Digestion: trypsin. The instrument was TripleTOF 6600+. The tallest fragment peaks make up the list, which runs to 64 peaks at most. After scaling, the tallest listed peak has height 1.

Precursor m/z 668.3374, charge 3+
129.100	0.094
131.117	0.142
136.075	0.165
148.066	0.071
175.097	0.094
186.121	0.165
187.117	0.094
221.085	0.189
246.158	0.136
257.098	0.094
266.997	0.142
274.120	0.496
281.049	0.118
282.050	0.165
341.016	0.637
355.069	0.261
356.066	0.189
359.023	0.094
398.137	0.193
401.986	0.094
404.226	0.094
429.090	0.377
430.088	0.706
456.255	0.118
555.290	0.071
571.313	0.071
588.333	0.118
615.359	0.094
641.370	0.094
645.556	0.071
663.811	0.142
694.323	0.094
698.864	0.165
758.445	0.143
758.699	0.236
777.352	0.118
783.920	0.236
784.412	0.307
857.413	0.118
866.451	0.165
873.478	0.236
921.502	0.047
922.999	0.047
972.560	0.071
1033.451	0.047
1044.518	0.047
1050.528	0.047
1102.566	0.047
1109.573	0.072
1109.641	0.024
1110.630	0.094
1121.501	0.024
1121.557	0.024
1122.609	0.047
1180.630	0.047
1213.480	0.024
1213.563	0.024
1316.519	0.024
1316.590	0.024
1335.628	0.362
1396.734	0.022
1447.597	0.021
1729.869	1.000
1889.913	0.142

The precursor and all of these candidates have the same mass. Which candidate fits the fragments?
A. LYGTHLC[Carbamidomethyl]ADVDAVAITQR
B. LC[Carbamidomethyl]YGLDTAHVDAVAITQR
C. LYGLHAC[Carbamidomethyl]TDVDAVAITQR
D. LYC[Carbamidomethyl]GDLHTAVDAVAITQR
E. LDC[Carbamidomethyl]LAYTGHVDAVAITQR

B = LC[Carbamidomethyl]YGLDTAHVDAVAITQR.

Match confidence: high
Marked peaks:
m/z 1729.869: y16
m/z 274.120: b2
m/z 783.920: y15 2+
m/z 873.478: y8
m/z 136.075: immonium Y
m/z 698.864: y13 2+
m/z 758.445: y7
m/z 1889.913: y17
m/z 404.226: y3
m/z 571.313: y5-NH3
m/z 972.560: y9
m/z 1180.630: y11
m/z 1316.590: b12
m/z 1396.734: y13